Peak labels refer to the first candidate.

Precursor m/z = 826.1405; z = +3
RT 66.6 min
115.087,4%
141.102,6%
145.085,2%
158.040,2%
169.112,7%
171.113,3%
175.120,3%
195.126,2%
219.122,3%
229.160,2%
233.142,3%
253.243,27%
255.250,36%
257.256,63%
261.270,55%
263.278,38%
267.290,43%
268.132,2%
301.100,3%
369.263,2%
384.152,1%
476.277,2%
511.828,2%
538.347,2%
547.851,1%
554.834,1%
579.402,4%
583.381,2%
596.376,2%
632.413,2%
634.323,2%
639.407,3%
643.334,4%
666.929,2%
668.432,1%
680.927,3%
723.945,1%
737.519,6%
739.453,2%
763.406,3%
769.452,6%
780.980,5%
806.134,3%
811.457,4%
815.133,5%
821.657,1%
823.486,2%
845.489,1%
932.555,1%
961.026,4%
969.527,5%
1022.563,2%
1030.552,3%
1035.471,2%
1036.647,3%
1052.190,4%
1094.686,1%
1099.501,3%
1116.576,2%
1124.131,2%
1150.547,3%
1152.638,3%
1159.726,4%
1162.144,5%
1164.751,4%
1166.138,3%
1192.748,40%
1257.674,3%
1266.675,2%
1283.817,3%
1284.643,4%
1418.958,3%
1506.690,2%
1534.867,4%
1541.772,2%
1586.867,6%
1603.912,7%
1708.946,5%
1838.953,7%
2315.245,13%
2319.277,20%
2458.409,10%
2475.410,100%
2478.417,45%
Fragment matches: y2+ +SK[TMTpro] (538.347); y3+ +T (639.407); y8+ (1116.576); y10+ +PA (1284.643); y13+ +SAV (1541.772); b1+ +[TMTpro]-K[TMTpro] (737.519); b1++ (369.263); b4++ +PTS (511.828); b6+ +AV (1192.748); b8++ +PA (680.927); b12+ (1708.946); y10-NH3++ (634.323); b11-H2O+ (1603.912); b14-H2O++ (961.026)
First choice: [TMTpro]-K[TMTpro]PTSAVPASSSSETSK[TMTpro] (prob. 60%) / something else (prob. 40%)
Precursor neutral mass: 2475.400 Da

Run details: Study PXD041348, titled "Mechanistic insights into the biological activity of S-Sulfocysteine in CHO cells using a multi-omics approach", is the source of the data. The specimen is from Cricetulus griseus. Sample details: run type: fraction series; strain: CHO-K1 GS; material: cells; extract: tryptic peptides, high pH reversed-phase fraction; fraction: fraction 3. Peptides were generated by digestion with trypsin. MS used: timsTOF Pro.